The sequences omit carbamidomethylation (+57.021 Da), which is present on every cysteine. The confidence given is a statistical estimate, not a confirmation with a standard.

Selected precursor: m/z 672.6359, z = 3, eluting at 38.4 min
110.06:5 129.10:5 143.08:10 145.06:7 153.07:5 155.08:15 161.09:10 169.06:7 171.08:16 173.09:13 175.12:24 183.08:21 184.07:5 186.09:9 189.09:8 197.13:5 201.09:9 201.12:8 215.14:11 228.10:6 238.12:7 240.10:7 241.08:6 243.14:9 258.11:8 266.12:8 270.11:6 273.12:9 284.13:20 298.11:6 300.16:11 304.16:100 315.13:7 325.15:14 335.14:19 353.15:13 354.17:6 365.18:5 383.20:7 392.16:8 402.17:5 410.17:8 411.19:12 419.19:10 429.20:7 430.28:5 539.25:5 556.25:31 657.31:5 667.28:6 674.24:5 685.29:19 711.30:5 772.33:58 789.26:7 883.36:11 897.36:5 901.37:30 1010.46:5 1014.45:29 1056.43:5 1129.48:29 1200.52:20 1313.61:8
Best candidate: EATSGQELADLESEHDER
ID confidence: very strong
Modifications: none | Calculated monoisotopic mass: 2014.8716 Da | Cleavages seen: 12 of 17 | Protein match: Zinc finger protein 692 (ZNF692, Q9BU19) | Taxon: Homo sapiens | Residues the ladder does not order: E1-A2, T3-E7
Peaks accounted for:
145.06 → int(SG)
161.09 → int(TS-CO)
171.08 → int(TS-H2O)
173.09 → a2
175.12 → y1
183.08 → b2-H2O
186.09 → int(GQ)
189.09 → int(TS)
201.09 → b2
215.14 → int(EL-CO)
240.10 → int(QE-H2O)
243.14 → int(EL)
258.11 → int(QE)
273.12 → int(SGQ)
284.13 → b3-H2O
300.16 → int(LAD)
304.16 → y2
315.13 → int(GQE)
402.17 → y3-NH3
419.19 → y3
429.20 → int(ELAD)
556.25 → y4
657.31 → y11^2+
685.29 → y5
772.33 → y6
883.36 → y7-H2O
901.37 → y7
1014.45 → y8
1129.48 → y9
1200.52 → y10
1313.61 → y11

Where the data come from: Species: Homo sapiens. Fragmentation technique: HCD.